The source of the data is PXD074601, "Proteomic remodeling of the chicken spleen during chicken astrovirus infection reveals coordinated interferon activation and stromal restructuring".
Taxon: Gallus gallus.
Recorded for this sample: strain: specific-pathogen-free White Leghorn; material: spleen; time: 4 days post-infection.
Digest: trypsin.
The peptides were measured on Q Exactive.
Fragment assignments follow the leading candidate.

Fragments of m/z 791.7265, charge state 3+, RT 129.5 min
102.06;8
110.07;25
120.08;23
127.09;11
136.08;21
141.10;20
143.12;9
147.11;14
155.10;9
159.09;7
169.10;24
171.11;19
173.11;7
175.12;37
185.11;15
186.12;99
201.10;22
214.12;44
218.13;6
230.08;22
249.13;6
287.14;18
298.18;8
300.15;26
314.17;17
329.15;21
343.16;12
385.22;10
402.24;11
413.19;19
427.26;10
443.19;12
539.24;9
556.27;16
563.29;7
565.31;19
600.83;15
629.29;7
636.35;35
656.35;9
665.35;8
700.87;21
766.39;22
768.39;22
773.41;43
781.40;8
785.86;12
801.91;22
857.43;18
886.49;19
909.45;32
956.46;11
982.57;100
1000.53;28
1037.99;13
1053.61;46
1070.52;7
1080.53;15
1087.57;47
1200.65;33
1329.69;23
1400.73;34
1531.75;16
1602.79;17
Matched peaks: 186.12 a2, 1087.57 y9, 214.12 b2, 773.41 y6, 175.12 y1, 636.35 y5, 1400.73 y12, 1200.65 y10, 909.45 y16++, 1000.53 y8, 110.07 imm H, 1329.69 y11, 766.39 y13++, 230.08 int. DN, 801.91 y14++, 700.87 y12++, 136.08 imm Y, 565.31 y4, 886.49 y7, 857.43 y15-NH3++, 314.17 int. AEL, 1602.79 y14, 1531.75 y13, 556.27 b5, 600.83 y10++, 1080.53 y19++, 343.16 int. DNL, 443.19 b4, 402.24 y3, 385.22 y3-NH3, 656.35 y11-H2O++, 539.24 b5-NH3, 102.06 imm E, 665.35 y11++
Putative peptide: NVDNLSQAMAELSNLHAYNLR (prob. 0.99)
Elemental formula: C100H161N31O34S; Calculated mass: 2372.1543 Da; Precursor error: +1.4 ppm; Bond coverage: 16 of 20; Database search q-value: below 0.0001; Source protein: Hemoglobin subunit alpha-D (HBAD, P02001); Location: 72-92; Taxon: Gallus gallus